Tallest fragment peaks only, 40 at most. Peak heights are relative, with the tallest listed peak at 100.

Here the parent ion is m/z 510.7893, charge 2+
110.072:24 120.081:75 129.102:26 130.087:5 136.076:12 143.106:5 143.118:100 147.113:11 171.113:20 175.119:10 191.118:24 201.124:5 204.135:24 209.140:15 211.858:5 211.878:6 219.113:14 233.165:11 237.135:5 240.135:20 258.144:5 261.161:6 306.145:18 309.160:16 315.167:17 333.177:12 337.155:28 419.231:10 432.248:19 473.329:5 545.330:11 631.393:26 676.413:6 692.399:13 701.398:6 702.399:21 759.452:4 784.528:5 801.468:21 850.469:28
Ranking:
  GISAFIVE[Carbamidomethyl]K 75%
  anything else 25%
Measured neutral mass: 1019.564 Da
Peak identities: 143.118 is a2, 120.081 is imm(F), 850.469 is y7, 129.102 is y1-H2O, 191.118 is int AF-CO, 171.113 is b2, 240.135 is b3-H2O, 432.248 is y3, 306.145 is int SAF, 315.167 is y2-H2O, 219.113 is int AF, 692.399 is y5, 333.177 is y2, 233.165 is int FI-CO, 147.113 is y1, 545.330 is y4, 419.231 is int ISAF, 261.161 is int FI, 201.124 is int IS, 258.144 is b3, 130.087 is y1-NH3

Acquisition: The sample material stems from Clostridioides difficile 630. Experimental condition: strain: 630; material: spores; extract: total spore proteins, urea 8 M. Enzymatic digestion was performed using trypsin. These are HCD spectra acquired on Q Exactive HF.